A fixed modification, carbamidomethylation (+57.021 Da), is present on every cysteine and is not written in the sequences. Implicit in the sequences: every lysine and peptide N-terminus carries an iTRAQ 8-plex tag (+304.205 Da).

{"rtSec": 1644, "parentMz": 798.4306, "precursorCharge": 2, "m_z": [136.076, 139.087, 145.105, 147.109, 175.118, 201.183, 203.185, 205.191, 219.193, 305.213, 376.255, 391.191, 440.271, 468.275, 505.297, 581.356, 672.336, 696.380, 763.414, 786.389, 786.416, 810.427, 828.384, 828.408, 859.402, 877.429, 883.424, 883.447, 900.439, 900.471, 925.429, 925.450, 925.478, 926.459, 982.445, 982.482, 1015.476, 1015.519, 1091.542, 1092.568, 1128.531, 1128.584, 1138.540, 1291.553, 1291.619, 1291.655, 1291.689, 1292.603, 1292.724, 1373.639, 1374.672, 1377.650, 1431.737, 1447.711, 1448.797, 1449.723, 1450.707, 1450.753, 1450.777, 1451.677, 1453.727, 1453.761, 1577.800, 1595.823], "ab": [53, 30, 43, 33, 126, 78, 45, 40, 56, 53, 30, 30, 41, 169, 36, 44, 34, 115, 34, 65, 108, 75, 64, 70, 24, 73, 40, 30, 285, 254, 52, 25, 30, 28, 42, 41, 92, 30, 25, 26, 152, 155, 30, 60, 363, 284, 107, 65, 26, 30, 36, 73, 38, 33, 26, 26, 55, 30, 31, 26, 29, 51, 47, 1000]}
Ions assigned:
1595.823 → precursor
900.439 → y8
468.275 → b1
1128.584 → y10
175.118 → y1
696.380 → b3
786.416 → y7
1015.476 → y9
810.427 → b4
305.213 → tag ion
136.076 → imm Y
581.356 → b2
883.424 → y8-17
672.336 → y6-17
391.191 → y3
1092.568 → b7
First choice: YLDNPNALSER
Confidence: good
Calculated mass: 1594.8258 Da | Intensity explained: 45% | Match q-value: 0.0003 | From protein: KN motif and ankyrin repeat domain-containing protein 2 (KANK2, A0ABI7YVR2) | Organism: Felis catus | Precursor neutral mass: 1594.847 Da

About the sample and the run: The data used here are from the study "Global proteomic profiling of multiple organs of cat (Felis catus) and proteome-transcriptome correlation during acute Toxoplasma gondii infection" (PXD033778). Species sampled: Felis catus. Recorded for this sample: time: 7 days post-infection. Digestion was done with trypsin. Source instrument: TripleTOF 5600.